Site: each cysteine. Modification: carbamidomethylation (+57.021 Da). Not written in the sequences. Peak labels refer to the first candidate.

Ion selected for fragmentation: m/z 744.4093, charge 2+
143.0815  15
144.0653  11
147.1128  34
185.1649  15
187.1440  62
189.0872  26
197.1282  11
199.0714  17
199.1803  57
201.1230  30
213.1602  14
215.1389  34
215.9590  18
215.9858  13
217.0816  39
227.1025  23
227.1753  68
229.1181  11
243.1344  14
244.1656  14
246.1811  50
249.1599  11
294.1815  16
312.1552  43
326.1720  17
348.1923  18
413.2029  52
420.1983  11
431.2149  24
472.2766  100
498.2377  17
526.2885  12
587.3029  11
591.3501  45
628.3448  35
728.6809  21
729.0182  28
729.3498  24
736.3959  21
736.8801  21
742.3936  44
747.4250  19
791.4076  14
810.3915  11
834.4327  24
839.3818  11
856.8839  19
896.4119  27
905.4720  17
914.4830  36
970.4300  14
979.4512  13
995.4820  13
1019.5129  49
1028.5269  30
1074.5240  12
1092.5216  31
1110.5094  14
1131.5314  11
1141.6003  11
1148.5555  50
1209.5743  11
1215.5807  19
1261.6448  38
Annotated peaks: 147.1128 (y1), 294.1815 (y2), 591.3501 (y5), 834.4327 (y7), 905.4720 (y8), 1019.5129 (y9), 1148.5555 (y10), 1261.6448 (y11), 227.1753 (b2), 1131.5314 (y10-NH3), 199.1803 (a2), 348.1923 (internal-SIF)
Candidate peptides:
#1 ILIENANEPSIFK - 0.99
Mods: none
Molecular formula: C68H110N16O21
Mass error: +0.6 ppm
Explained intensity: 26%
Backbone bonds with an ion: 8 of 12
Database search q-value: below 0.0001
Precursor neutral mass: 1486.804 Da

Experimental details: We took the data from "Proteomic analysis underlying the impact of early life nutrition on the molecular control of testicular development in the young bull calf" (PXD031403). Derived from Bos taurus. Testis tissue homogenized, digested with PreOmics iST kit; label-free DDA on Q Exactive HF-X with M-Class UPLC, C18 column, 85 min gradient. Sample details: material: testes parenchyma. Digest: trypsin. Precursor fragmentation: HCD.